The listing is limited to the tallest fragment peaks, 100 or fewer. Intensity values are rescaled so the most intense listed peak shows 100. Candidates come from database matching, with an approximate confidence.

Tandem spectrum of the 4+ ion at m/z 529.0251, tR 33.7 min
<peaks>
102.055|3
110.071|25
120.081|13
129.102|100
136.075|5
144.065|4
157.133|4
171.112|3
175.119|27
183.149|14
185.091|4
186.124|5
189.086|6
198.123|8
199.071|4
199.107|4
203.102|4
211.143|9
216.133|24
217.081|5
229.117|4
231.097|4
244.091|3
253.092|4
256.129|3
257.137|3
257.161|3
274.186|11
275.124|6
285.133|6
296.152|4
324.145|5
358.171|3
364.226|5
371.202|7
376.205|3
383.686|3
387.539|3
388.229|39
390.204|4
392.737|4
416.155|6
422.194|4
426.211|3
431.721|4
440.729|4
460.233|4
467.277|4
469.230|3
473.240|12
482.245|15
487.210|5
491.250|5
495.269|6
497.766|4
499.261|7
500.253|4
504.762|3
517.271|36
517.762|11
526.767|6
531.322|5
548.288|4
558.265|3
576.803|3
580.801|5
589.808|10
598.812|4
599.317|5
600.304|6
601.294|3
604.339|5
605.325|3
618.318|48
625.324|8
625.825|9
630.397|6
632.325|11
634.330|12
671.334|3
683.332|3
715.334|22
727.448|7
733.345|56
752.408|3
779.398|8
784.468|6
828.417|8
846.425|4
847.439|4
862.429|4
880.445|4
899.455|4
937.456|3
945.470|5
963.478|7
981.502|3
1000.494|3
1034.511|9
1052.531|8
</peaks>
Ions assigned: 102.055: imm(E), 110.071: imm(H), 120.081: imm(F), 175.119: y(1), 183.149: int PL-CO, 185.091: int TT-H2O, 189.086: int DT-CO, 198.123: b(2)-H2O, 199.071: int DT-H2O, 199.107: b(2)-NH3, 203.102: int TT, 211.143: int PL, 216.133: b(2), 217.081: int DT, 229.117: int ID, 231.097: int TE, 244.091: int EN, 257.137: int FH-CO, 257.161: y(2)-NH3, 274.186: y(2), 275.124: int HH, 285.133: int FH, 358.171: y(6)-H2O 2+, 371.202: y(3)-NH3, 388.229: y(3), 422.194: int FHH, 495.269: int PLFH, 497.766: b(8) 2+, 499.261: b(13) 3+, 517.271: y(4), 548.288: b(9) 2+, 589.808: b(10)-H2O 2+, 598.812: b(10) 2+, 599.317: b(10) 2+ 13C, 600.304: y(5)-H2O, 601.294: y(5)-NH3, 618.318: y(5), 625.324: b(11)-H2O 2+, 625.825: b(11)-H2O 2+ 13C, 632.325: int PLFHH, 634.330: b(11) 2+, 715.334: y(6)-H2O, 733.345: y(6), 779.398: int PLFHHF, 828.417: y(7)-H2O, 846.425: y(7), 899.455: y(8)-H2O, 1000.494: y(9)-H2O
Proposed sequence: SKPLFHHFTTAIDTENVR (prob. 95%)
Mods: none | Theoretical neutral mass: 2112.0752 Da | Mass error: -1.9 ppm | Share of listed intensity explained: 60% | Bonds covered: 11 of 17 | Stretches of unproven order: S1-K2, P3-F8

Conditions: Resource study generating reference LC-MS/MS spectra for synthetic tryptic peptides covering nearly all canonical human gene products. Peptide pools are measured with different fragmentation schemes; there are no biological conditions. Sample details: run type: standard. Tandem mass spectra were obtained by HCD. No biological sample was used; the peptides were synthesised.